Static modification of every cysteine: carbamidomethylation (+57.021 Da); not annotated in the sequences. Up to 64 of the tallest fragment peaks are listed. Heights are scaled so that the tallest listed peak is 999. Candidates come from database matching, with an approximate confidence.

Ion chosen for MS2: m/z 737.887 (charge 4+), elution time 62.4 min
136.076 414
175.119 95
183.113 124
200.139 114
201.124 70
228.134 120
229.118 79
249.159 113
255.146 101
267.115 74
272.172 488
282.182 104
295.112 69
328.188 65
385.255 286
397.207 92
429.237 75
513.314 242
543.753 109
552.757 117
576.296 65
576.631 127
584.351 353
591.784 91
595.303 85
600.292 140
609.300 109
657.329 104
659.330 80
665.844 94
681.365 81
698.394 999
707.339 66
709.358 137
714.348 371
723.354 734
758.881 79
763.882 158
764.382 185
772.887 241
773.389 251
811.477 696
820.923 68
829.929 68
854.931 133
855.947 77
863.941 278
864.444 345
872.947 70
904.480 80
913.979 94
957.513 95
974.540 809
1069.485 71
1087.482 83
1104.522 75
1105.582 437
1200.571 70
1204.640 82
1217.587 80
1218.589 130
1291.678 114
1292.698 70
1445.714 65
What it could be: {"QVDQGRGFESILDVLSVMYINAQLPR": "99%"}
Modifications: none
Molecular formula: C130H210N36O40S
Matched intensity: 84%
Backbone bonds with an ion: 17 of 25
Organism: Homo sapiens
Precursor neutral mass: 2947.519 Da
Residues whose order the peaks leave open: Q1-V2, D3-S10
Peak annotations:
136.076 414 immonium Y
175.119 95 y1
183.113 124 internal-SI-H2O
200.139 114 a2
201.124 70 internal-SI
228.134 120 b2
229.118 79 internal-LD
249.159 113 n/a
255.146 101 y2-NH3
267.115 74 internal-MY-CO
272.172 488 y2
282.182 104 n/a
295.112 69 internal-MY
328.188 65 internal-LDV
385.255 286 y3
397.207 92 n/a
429.237 75 internal-SILD
513.314 242 y4
543.753 109 b10-H2O^2+
552.757 117 b10^2+
576.296 65 n/a
576.631 127 n/a
584.351 353 y5
591.784 91 n/a
595.303 85 n/a
600.292 140 b11-H2O^2+
609.300 109 b11^2+
657.329 104 b12-NH3^2+
659.330 80 n/a
665.844 94 b12^2+
681.365 81 y6-NH3
698.394 999 y6
707.339 66 n/a
709.358 137 n/a
714.348 371 b13-H2O^2+
723.354 734 b13^2+
758.881 79 n/a
763.882 158 b14-H2O^2+
764.382 185 b14-NH3^2+
772.887 241 b14^2+
773.389 251 b14^2+ isotope
811.477 696 y7
820.923 68 b15-NH3^2+
829.929 68 n/a
854.931 133 n/a
855.947 77 n/a
863.941 278 b16-H2O^2+
864.444 345 b16-H2O^2+ isotope
872.947 70 b16^2+
904.480 80 n/a
913.979 94 n/a
957.513 95 y8-NH3
974.540 809 y8
1069.485 71 n/a
1087.482 83 b10-NH3
1104.522 75 n/a
1105.582 437 y9
1200.571 70 b11-NH3
1204.640 82 y10
1217.587 80 b11
1218.589 130 n/a
1291.678 114 y11
1292.698 70 n/a
1445.714 65 b13

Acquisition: The sample originates from Homo sapiens. Cleaved with trypsin. Fragmented by HCD.